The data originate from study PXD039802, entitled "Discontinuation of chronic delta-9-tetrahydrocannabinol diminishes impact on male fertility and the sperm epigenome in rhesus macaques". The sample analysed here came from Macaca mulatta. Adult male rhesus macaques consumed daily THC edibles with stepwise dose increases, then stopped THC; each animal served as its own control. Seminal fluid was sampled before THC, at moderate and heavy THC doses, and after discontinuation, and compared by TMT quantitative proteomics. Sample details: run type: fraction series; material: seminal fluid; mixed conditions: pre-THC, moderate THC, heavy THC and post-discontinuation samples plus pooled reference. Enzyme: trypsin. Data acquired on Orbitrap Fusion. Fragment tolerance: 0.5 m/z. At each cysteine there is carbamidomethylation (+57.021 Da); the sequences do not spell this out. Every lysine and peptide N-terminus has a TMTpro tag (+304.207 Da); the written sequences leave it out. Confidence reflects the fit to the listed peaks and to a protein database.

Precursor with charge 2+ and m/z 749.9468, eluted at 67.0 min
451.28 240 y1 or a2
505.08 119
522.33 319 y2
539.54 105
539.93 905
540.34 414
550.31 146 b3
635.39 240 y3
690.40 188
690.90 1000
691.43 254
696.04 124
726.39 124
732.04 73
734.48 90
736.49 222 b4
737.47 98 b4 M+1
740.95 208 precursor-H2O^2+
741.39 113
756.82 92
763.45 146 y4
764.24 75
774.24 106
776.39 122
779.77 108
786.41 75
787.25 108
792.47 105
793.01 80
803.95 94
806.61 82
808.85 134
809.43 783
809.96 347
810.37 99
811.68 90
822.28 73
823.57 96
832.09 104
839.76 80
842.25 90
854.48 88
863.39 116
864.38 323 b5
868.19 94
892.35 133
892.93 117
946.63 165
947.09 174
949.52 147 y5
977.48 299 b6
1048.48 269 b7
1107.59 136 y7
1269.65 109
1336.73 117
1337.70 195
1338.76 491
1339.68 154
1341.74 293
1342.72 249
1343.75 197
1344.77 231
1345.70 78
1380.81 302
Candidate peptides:
#1 SSAWQLAK (prob. 0.99)
Matched intensity: 22% | Cleavages seen: 6 of 7